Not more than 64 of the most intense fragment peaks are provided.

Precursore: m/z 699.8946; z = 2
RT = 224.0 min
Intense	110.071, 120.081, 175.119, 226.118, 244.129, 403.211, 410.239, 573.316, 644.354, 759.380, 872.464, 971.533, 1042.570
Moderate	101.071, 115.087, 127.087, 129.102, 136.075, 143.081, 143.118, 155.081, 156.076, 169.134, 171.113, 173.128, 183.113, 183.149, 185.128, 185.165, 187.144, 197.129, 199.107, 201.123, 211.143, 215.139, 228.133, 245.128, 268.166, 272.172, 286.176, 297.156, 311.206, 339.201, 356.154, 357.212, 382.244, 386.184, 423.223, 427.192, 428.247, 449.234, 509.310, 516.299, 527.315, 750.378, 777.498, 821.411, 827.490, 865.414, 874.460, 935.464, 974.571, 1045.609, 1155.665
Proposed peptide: AATLAVLDAGIPMR
Reliability: 99%
Modified residues: none
Precursor error: +3.3 ppm
Bonds covered: 11 of 13
Order taken from the database: P12-M13
What each peak is: 115.087 -> a(2), 143.081 -> b(2), 143.118 -> AV-CO internal, 171.113 -> AV internal, 175.119 -> y(1), 183.149 -> IP-CO internal, 185.128 -> LA internal, 187.144 -> TL-CO internal, 197.129 -> TL-H2O internal, 211.143 -> IP internal, 215.139 -> TL internal, 226.118 -> b(3)-H2O, 244.129 -> b(3), 268.166 -> GIP internal, 286.176 -> ATL internal, 339.201 -> b(4)-H2O, 357.212 -> b(4), 386.184 -> y(3)-NH3, 403.211 -> y(3), 410.239 -> b(5)-H2O, 428.247 -> b(5), 509.310 -> b(6)-H2O, 516.299 -> y(4), 527.315 -> b(6), 573.316 -> y(5), 644.354 -> y(6), 759.380 -> y(7), 872.464 -> y(8), 971.533 -> y(9), 1042.570 -> y(10)

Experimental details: Taxon: Homo sapiens. Sample details: strain: LoVo. Ion dissociation was performed by HCD.